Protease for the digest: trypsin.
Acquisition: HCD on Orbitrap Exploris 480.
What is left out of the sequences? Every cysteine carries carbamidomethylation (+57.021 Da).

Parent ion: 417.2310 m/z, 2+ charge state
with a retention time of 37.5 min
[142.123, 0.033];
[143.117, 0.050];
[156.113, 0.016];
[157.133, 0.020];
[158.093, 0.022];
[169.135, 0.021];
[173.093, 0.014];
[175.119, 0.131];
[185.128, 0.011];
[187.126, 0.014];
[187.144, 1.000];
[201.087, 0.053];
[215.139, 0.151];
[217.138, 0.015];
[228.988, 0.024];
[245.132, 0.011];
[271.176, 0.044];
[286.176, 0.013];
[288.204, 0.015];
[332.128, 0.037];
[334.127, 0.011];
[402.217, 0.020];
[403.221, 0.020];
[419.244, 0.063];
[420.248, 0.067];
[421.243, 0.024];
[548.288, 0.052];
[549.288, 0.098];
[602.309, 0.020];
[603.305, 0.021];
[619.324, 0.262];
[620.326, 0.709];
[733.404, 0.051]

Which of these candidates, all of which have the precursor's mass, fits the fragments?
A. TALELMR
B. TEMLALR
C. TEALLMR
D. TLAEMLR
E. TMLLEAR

TLAEMLR, labeled D.

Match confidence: 99%
Annotation: 157.13 (int LA-CO), 158.09 (y1-NH3), 173.09 (int AE-CO), 175.12 (y1), 185.13 (int LA), 187.14 (a2), 201.09 (int AE), 215.14 (b2), 217.14 (int ML-CO), 245.13 (int ML), 271.18 (y2-NH3), 286.18 (b3), 288.20 (y2), 332.13 (int AEM), 402.22 (y3-NH3), 419.24 (y3), 548.29 (y4), 619.32 (y5)